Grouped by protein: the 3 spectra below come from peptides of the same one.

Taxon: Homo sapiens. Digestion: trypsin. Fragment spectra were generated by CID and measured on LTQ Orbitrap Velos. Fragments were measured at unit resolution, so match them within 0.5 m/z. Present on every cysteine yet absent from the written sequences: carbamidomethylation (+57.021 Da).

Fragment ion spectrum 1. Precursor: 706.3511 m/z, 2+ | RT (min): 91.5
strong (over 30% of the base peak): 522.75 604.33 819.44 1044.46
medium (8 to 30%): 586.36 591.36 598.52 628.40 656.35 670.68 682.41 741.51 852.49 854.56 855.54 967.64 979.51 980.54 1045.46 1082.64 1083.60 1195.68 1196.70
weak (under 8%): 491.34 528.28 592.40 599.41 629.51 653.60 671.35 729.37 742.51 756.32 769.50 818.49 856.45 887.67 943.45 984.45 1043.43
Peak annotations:
528.28,y(4)
656.35,y(6) +GA
819.44,y(7) +Y
1044.46,y(9) +PQ
522.75,y(9)++
604.33,y(10)++ +Y
756.32,b(6)
979.51,b(9)-H2O
1045.46,y(9) isotope
Sequence: GFYPQYGALETR[Label:13C(6)15N(4)] [0.99]

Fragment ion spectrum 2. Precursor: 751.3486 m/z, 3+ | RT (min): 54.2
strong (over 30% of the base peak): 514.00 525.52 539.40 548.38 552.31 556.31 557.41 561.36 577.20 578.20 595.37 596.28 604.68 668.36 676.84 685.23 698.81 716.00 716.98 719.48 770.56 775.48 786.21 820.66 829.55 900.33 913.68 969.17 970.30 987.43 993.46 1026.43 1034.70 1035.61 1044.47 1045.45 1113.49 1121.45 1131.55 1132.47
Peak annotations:
556.31,y(4)
685.23,y(5) +E
786.21,y(6) +T
900.33,y(7) +N
987.43,y(8) +S
1044.47,y(9) +G
1131.55,y(10) +S
829.55,y(16)++
595.37,b(5)
993.46,b(9)
1121.45,b(11) +GA
561.36,b(11)++
604.68,b(12)++ +S
676.84,b(14)++ +GS
913.68,b(18)++
1034.70,b(20)++ +EI
596.28,b(5) isotope
1045.45,y(9) isotope
1132.47,y(10) isotope
Sequence: ESQHIPTAEGASGSNTEEEIR[Label:13C(6)15N(4)] [0.99]

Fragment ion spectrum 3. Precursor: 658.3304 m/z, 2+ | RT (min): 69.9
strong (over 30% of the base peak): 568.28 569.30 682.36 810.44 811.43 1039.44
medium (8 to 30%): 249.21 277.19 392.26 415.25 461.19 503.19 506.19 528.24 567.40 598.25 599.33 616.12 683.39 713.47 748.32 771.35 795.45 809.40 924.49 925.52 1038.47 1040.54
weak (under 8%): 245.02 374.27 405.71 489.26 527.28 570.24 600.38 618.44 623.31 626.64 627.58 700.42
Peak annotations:
415.25,y(3) +TER[Label:13C(6)15N(4)]
528.24,y(4) +L
599.33,y(5) +A
713.47,y(6) +N
810.44,y(7) +P
405.71,y(7)++
924.49,y(8) +N
1039.44,y(9) +D
277.19,b(2) +YL
392.26,b(3) +D
506.19,b(4) +N
374.27,b(3)-H2O
489.26,b(4)-NH3
700.42,b(6)-NH3
771.35,b(7)-NH3
249.21,a(2)
600.38,y(5) isotope
811.43,y(7) isotope
925.52,y(8) isotope
1040.54,y(9) isotope
Sequence: YLDNPNALTER[Label:13C(6)15N(4)] [0.99]

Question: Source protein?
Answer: KN motif and ankyrin repeat domain-containing protein 2 (KANK2, Q63ZY3).

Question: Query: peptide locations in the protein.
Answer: GFYPQYGALETR (106-117), ESQHIPTAEGASGSNTEEEIR (567-587), YLDNPNALTER (604-614).

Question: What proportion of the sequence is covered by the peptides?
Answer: Sequence coverage: 44/851 residues, 5%.